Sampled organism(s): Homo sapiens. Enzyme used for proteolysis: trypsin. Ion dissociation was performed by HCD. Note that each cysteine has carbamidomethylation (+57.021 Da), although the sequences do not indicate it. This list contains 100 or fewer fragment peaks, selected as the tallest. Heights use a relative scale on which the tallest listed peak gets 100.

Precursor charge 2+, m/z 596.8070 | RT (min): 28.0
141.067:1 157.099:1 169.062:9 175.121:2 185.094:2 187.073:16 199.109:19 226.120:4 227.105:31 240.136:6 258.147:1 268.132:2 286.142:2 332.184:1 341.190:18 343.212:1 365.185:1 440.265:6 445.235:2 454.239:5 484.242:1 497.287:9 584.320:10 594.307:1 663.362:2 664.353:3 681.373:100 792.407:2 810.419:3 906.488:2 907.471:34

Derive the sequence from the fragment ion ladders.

Charge 2+ and m/z 596.8070 put the neutral mass of the precursor at 1191.599 Da.

Take water plus a proton (19.018) as the start and read the y series from the C-terminus:
y1 175.121: +156.103 = R
y3 343.212: +168.091 = perhaps A + P (order unknown)
y4 440.265: +97.053 = P
y5 497.287: +57.022 = G
y6 584.320: +87.033 = S
y7 681.373: +97.053 = P
y8 810.419: +129.046 = tentatively E
y9 907.471: +97.052 = P
Step from the last y ion to MH+: 285.14 = perhaps E + R, or V + W (order unknown)

With a proton (1.007) as the starting point, the b ladder from the N-terminus reads:
b(n) 187.073: +186.066 = perhaps W, or A + D, or E + G (order unknown)
b(n) 286.142: +99.069 = V

Putting the steps together: {186.066}VP{129.046}PSGP{168.091}R. This is not a full sequence.

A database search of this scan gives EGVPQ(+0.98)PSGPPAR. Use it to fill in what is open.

- EG: calculated 186.064, observed 186.066
- Q(+0.98): calculated 129.043, observed 129.046
- PA: calculated 168.090, observed 168.091
The whole peptide comes to 1191.588 Da, against 1191.599 measured.

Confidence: 0.99
Annotated peaks: internal-GV (157.099) | b2-H2O (169.062) | y1 (175.121) | internal-PS (185.094) | b2 (187.073) | internal-PQ(+0.98)-CO (199.109) | internal-PQ(+0.98) (227.105) | a3 (258.147) | b3-H2O (268.132) | b3 (286.142) | y7-H2O++ (332.184) | y7++ (341.190) | y3 (343.212) | b4-H2O (365.185) | y4 (440.265) | y9-H2O++ (445.235) | y9++ (454.239) | y5 (497.287) | y6 (584.320) | y7-H2O (663.362) | y7-NH3 (664.353) | y7 (681.373) | y8-H2O (792.407) | y8 (810.419) | y9 (907.471)